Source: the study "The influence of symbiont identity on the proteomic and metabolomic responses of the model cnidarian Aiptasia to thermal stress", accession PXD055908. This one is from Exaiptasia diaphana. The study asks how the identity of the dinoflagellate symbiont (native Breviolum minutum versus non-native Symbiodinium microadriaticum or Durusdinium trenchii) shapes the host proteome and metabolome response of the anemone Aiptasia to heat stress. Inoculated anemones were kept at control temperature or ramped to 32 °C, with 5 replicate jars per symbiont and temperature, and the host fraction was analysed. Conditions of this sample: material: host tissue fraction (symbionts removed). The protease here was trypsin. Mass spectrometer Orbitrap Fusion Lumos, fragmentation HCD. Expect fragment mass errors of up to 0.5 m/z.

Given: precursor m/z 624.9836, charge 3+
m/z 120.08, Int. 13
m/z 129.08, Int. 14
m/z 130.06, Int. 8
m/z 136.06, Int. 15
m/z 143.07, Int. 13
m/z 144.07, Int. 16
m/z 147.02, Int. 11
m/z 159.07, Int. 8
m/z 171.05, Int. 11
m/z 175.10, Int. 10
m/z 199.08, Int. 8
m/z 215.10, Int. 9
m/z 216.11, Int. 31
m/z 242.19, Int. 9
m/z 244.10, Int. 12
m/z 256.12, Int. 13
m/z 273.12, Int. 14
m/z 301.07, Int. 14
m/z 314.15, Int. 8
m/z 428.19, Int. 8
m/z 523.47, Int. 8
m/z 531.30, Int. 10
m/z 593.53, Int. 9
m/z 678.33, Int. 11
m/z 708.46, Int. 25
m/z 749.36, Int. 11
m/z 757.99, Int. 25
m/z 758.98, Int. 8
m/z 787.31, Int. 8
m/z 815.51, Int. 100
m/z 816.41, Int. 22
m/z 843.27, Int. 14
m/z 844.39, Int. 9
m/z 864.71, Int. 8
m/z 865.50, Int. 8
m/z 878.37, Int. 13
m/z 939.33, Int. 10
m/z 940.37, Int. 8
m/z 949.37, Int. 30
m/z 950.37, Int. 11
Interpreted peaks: 175.10 y1; 843.27 y7; 708.46 y12(2+); 757.99 y13(2+); 815.51 y14(2+); 244.10 b2; 256.12 y2-18; 216.11 a2; 844.39 y7 iso1
Shortlist:
1. [+57.0215]-SVDVSTLRDPEDDLVR, 35%
Precursor neutral mass: 1871.929 Da